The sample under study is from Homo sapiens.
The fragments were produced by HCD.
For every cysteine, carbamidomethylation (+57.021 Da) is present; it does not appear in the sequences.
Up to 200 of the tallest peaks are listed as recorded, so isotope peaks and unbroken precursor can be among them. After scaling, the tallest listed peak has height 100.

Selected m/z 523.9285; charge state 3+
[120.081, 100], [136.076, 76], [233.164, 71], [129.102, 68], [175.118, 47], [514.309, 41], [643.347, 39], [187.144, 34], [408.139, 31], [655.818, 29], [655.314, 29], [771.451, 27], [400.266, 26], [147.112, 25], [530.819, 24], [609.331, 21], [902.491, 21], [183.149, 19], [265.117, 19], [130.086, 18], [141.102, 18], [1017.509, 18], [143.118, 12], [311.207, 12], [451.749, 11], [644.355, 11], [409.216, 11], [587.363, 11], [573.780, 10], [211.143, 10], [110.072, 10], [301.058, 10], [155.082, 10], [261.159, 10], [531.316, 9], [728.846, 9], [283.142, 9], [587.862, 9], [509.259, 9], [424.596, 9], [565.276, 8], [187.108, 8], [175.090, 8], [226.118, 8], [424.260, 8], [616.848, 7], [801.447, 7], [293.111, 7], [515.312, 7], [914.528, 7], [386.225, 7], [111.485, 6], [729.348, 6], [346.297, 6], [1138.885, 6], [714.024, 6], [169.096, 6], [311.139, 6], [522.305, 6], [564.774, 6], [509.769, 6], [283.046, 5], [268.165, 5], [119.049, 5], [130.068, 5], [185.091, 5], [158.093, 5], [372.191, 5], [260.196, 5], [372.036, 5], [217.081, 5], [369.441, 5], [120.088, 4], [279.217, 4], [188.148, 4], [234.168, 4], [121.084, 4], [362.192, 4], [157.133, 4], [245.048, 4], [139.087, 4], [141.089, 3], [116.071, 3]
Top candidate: LFYEDMKENPKR (0.99)
PTMs: none | Monoisotopic mass: 1568.7657 Da | Precursor mass error: -1.3 ppm | Share of listed intensity explained: 57% | Bond coverage: 10 of 11 | Observed mass: 1568.764 Da | Residues the ladder does not order: P10-K11
Annotation:
y1: 175.12
y3: 400.27
y4: 514.31
y5: 643.35
y6: 771.45
y6²⁺: 386.23
y7: 902.49
y7²⁺: 451.75
y8: 1017.51
y8²⁺: 509.26
y9²⁺: 573.78
y10²⁺: 655.31
y11²⁺: 728.85
b2: 261.16
y1-NH3: 158.09
y9-H2O²⁺: 564.77
a2: 233.16
internal YE-CO: 265.12
internal FY-CO: 283.14
internal YE: 293.11
internal FY: 311.14
internal YED: 408.14
F immonium: 120.08
Y immonium: 136.08
F immonium M+1: 121.08
a2 M+1: 234.17
y4 M+1: 515.31
y5 M+1: 644.36
y10²⁺ M+1: 655.82
y11²⁺ M+1: 729.35